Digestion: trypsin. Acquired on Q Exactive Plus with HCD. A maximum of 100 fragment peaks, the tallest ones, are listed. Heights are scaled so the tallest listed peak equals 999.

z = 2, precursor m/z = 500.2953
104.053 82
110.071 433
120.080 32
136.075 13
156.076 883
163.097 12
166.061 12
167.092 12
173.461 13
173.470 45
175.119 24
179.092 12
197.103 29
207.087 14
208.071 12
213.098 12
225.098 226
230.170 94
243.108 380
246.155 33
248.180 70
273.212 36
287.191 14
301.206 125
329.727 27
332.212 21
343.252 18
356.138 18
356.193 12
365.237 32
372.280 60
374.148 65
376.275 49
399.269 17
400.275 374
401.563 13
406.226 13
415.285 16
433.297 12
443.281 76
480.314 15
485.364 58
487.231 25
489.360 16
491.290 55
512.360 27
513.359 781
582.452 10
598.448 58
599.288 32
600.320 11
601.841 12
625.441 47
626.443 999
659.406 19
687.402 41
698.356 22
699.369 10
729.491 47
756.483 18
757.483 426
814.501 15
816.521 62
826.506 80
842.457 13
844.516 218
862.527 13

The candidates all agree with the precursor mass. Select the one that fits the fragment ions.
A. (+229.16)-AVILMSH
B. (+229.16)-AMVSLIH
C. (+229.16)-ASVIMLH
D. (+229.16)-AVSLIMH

The peptide is (+229.16)-AVILMSH (A).

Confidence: almost certain, 99%
Interpreted peaks: 104.053 imm M; 110.071 imm H; 156.076 y1; 225.098 y2-H2O; 230.170 tag ion; 243.108 y2; 273.212 a1; 301.206 b1; 356.138 y3-H2O; 372.280 a2; 374.148 y3; 400.275 b2; 485.364 a3; 487.231 y4; 491.290 parent-H2O²⁺; 513.359 b3; 598.448 a4; 600.320 y5; 626.443 b4; 729.491 a5; 757.483 b5; 816.521 a6; 826.506 b6-H2O; 844.516 b6